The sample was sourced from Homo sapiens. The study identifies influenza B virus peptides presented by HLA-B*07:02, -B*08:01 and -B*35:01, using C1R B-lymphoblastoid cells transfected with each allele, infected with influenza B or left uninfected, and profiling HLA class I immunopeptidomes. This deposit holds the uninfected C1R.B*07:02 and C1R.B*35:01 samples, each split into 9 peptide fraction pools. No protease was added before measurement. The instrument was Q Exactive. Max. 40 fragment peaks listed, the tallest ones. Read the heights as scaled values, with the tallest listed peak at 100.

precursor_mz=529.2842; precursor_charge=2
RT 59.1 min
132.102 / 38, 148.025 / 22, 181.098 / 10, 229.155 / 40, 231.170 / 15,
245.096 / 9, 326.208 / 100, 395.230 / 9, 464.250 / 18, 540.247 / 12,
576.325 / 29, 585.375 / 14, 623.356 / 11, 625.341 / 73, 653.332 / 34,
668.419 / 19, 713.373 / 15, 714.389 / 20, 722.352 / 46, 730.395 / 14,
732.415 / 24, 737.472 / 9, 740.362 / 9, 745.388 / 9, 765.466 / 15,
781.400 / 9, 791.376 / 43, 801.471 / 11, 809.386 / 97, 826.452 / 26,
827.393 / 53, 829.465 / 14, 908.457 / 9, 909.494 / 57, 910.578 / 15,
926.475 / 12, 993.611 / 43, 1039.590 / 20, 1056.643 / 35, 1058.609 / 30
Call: TPM(ox)PPISSVL (high, 98%)
Modified residues: oxidation on M3; Chemical formula: C47H80N10O15S; Error: +1.2 ppm; Backbone bonds with an ion: 5 of 9; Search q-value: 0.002; Protein match: Centromere/kinetochore protein zw10 homolog (ZW10, O43264); Precursor neutral mass: 1056.554 Da; Order not shown by the fragments: T1-P5
Peak identities:
y1: 132.102
b2-H2O: 181.098
y2: 231.170
int. PPIS: 395.230
b5: 540.247
a6: 625.341
b6: 653.332
b7-H2O: 722.352
b7: 740.362
b8-H2O: 809.386
b8: 827.393
b9-H2O: 908.457